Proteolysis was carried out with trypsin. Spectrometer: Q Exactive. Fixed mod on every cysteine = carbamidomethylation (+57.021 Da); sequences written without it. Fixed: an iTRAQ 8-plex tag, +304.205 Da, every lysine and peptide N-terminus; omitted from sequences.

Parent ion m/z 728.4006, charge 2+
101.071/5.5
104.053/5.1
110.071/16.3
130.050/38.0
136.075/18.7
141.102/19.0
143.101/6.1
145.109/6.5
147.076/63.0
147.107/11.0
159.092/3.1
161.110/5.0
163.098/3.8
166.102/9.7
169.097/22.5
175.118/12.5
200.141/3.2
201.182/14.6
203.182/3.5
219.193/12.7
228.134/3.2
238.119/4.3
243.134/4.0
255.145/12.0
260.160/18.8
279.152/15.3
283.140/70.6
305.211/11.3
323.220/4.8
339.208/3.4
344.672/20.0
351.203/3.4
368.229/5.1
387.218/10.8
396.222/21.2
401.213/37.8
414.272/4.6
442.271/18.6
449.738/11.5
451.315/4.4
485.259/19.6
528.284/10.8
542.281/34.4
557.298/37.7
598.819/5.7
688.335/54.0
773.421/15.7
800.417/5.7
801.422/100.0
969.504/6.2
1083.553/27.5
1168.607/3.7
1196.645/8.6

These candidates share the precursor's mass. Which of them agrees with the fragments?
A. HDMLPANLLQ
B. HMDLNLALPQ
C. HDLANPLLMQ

A - HDMLPANLLQ. Matches (b and y ions) = 13 for A, 4 for B and 3 for C.

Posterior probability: 99%
Ions assigned: 147.08 y1 +Q, 260.16 y2 +L, 442.27 b1 +H, 557.30 b2 +D, 688.34 b3 +M, 801.42 b4 +L, 449.74 b5++ +P, 969.50 b6 +A, 485.26 b6++, 1083.55 b7 +N, 542.28 b7++, 1196.65 b8 +L, 598.82 b8++, 130.05 y1-NH3, 243.13 y2-NH3, 414.27 a1, 773.42 a4, 141.10 internal PA-CO, 169.10 internal PA, 200.14 internal NL-CO, 228.13 internal NL, 283.14 internal PAN, 396.22 internal LPAN, 101.07 Imm-Q, 104.05 Imm-M, 110.07 Imm-H, 305.21 tag ion